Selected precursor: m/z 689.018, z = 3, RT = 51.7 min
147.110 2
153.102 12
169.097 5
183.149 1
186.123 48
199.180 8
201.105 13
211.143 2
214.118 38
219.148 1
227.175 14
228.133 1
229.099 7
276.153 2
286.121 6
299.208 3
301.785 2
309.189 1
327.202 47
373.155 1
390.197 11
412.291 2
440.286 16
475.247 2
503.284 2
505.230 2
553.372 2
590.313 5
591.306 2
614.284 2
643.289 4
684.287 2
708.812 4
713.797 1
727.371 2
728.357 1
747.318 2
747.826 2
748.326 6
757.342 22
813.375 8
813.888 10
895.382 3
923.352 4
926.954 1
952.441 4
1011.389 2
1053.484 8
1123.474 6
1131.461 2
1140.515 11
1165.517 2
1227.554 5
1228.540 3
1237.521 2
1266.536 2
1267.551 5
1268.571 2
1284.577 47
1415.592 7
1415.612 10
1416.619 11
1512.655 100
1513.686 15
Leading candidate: NVLLLPMGSSTD(-h2o)GAHSINEK
Probability: 85%
Other possibilities: none
Calculated mass: 2064.0310 Da
Share of listed intensity explained: 78%
Bond coverage: 15 of 19
Species: Sordaria macrospora
Observed mass: 2064.032 Da
Annotated peaks:
147.110 2 ?
153.102 12 ?
169.097 5 ?
183.149 1 internal LP-CO
186.123 48 a2
199.180 8 internal LL-CO
201.105 13 internal PM-CO
211.143 2 internal LP
214.118 38 b2
219.148 1 ?
227.175 14 internal LL
228.133 1 internal IN
229.099 7 internal PM
276.153 2 y2
286.121 6 internal PMG
299.208 3 a3
301.785 2 ?
309.189 1 b3-H2O
327.202 47 b3
373.155 1 internal PMGS
390.197 11 y3
412.291 2 a4
440.286 16 b4
475.247 2 ?
503.284 2 y4
505.230 2 ?
553.372 2 b5
590.313 5 y5
591.306 2 ?
614.284 2 y12++
643.289 4 ?
684.287 2 ?
708.812 4 ?
713.797 1 ?
727.371 2 y6
728.357 1 ?
747.318 2 ?
747.826 2 y15-H2O++
748.326 6 y15-NH3++
757.342 22 ?
813.375 8 y16++
813.888 10 ?
895.382 3 ?
923.352 4 ?
926.954 1 ?
952.441 4 y9
1011.389 2 ?
1053.484 8 y10
1123.474 6 ?
1131.461 2 ?
1140.515 11 y11
1165.517 2 ?
1227.554 5 y12
1228.540 3 ?
1237.521 2 ?
1266.536 2 ?
1267.551 5 y13-NH3
1268.571 2 ?
1284.577 47 y13
1415.592 7 ?
1415.612 10 y14
1416.619 11 y14 13C
1512.655 100 y15
1513.686 15 ?

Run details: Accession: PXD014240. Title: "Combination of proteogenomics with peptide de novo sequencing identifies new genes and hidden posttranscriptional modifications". Sample origin: Sordaria macrospora. Sample details: strain: R19027 (wild type); genotype: wild type; genome: PRJNA391581; material: mycelium; time: 7 days; medium: BMM liquid medium; method: trypsin digestion, pH 8. Peptides were produced with trypsin as the protease.